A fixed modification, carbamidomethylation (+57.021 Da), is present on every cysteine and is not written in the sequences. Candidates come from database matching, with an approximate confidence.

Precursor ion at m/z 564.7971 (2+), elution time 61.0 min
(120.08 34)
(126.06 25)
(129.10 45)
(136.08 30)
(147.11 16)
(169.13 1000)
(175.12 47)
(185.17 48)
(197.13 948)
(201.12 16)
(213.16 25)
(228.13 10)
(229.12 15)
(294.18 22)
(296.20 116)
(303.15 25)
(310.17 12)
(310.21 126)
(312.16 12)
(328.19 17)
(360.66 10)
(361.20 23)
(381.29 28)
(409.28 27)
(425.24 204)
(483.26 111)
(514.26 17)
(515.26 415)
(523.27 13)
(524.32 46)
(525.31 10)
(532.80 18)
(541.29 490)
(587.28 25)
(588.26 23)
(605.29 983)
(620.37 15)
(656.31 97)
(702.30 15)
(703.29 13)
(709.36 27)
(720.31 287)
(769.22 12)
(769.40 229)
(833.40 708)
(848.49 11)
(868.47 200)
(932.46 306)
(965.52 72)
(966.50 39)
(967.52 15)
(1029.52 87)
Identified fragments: 175.12 = y1+ +R, 361.20 = y2+ +W, 605.29 = y4+ +PM[Oxidation], 303.15 = y4++, 720.31 = y5+ +D, 360.66 = y5++, 833.40 = y6+ +L, 932.46 = y7+ +V, 1029.52 = y8+ +P, 515.26 = y8++, 197.13 = b2+ +VP, 296.20 = b3+ +V, 409.28 = b4+ +L, 541.29 = y4-CH4SO+, 587.28 = y4-H2O+, 588.26 = y4-NH3+, 656.31 = y5-CH4SO+, 702.30 = y5-H2O+, 703.29 = y5-NH3+, 769.40 = y6-CH4SO+, 868.47 = y7-CH4SO+, 965.52 = y8-CH4SO+, 483.26 = y8-CH4SO++, 169.13 = a2+, 381.29 = a4+, 532.80 = parent-CH4SO++, 185.17 = int VL-CO, 201.12 = int LD-CO, 213.16 = int VL, 229.12 = int LD, 310.21 = int PVL, 328.19 = int VLD, 425.24 = int PVLD
Top hit: VPVLDPM[Oxidation]WR (0.99)
PTMs: oxidation on M7
Theoretical neutral mass: 1127.5798 Da
Share of listed intensity explained: 94%
Bond coverage: 7 of 8
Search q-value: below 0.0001
Source protein: Biotinidase (A0A8C4ELY3)
Residues: 330-338

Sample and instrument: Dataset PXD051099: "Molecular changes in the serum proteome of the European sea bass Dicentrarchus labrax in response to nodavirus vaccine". The sample was prepared from Dicentrarchus labrax. The sample: material: blood serum. Proteins were proteolysed with trypsin. Instrument for these spectra: Orbitrap Exploris 480.